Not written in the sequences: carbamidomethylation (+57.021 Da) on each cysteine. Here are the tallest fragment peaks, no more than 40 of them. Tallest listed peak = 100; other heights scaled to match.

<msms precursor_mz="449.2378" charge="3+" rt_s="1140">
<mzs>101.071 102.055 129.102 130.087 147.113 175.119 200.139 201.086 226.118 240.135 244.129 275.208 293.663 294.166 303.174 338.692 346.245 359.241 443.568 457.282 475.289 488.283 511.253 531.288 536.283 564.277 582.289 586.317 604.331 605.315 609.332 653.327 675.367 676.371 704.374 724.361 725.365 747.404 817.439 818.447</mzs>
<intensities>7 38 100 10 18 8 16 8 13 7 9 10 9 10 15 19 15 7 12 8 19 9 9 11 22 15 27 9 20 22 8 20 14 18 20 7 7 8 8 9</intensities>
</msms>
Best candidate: EGVDKAAAEEAKK
Estimated probability: 99%
Modifications: none
Theoretical neutral mass: 1344.6885 Da
Error: +2.3 ppm
Backbone bonds with an ion: 7 of 12
Ions assigned: 102.055 (a1), 129.102 (y1-H2O), 130.087 (y1-NH3), 147.113 (y1), 200.139 (internal KA), 201.086 (internal AE), 244.129 (internal DK), 275.208 (y2), 293.663 (y5-H2O 2+), 346.245 (y3), 457.282 (y4-H2O), 475.289 (y4), 511.253 (b5-H2O), 582.289 (b6-H2O), 586.317 (y5-H2O), 604.331 (y5), 653.327 (b7-H2O), 675.367 (y6), 724.361 (b8-H2O), 817.439 (y8)

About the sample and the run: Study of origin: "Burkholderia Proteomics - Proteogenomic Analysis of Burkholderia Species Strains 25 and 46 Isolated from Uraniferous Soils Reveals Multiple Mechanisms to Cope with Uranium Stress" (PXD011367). The biological source of the sample is Burkholderia sp. H5.7(2011). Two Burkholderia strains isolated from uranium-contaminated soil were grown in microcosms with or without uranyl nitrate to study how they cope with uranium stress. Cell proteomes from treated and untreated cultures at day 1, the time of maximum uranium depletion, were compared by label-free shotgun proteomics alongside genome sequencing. Sample details: strain: SRS-46; genome: SAMN08567954; material: cells; treatment: uranyl nitrate; dose: 1000 µM uranium; time: 1 day; medium: 4 M medium with 0.04% yeast extract. Proteolysis was carried out with trypsin. Analysis was carried out on Q Exactive.